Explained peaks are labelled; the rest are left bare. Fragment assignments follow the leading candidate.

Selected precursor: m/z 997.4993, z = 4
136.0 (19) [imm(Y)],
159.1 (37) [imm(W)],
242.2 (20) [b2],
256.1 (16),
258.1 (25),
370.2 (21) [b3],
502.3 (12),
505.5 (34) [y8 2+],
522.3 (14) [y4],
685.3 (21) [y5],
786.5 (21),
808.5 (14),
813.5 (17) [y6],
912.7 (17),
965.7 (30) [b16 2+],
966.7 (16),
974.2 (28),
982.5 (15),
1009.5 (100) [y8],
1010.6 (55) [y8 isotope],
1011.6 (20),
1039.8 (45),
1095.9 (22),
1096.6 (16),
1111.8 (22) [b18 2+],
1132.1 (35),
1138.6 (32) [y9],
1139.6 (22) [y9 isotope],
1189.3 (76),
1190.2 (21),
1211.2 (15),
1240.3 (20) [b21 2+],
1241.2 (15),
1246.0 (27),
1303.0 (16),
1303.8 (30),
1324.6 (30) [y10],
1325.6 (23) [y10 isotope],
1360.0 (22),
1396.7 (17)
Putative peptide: LQQLFIELTLKSEQEEYEAEGIAWEPVQYFNNK [very likely]
PTMs: none
Calculated mass: 3985.9626 Da
Share of listed intensity explained: 49%
Cleavages seen: 11 of 32
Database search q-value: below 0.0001
Protein: Unconventional myosin-Ic (Myo1c, Q9WTI7)
Species: Mus musculus
Measured neutral mass: 3985.968 Da
Stretches of unproven order: L1-Q2, L4-E16, Y17-E18, A19-G21, I22-A23, P26-V27, F30-K33

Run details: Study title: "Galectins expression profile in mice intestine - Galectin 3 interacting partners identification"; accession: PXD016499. The sample was sourced from Mus musculus. The sample: strain: C57BL/6; material: jejunum enterocytes. Enzymatic digestion was performed using trypsin. The fragments were produced by HCD. The fragment scans are low resolution (about ±0.5 m/z).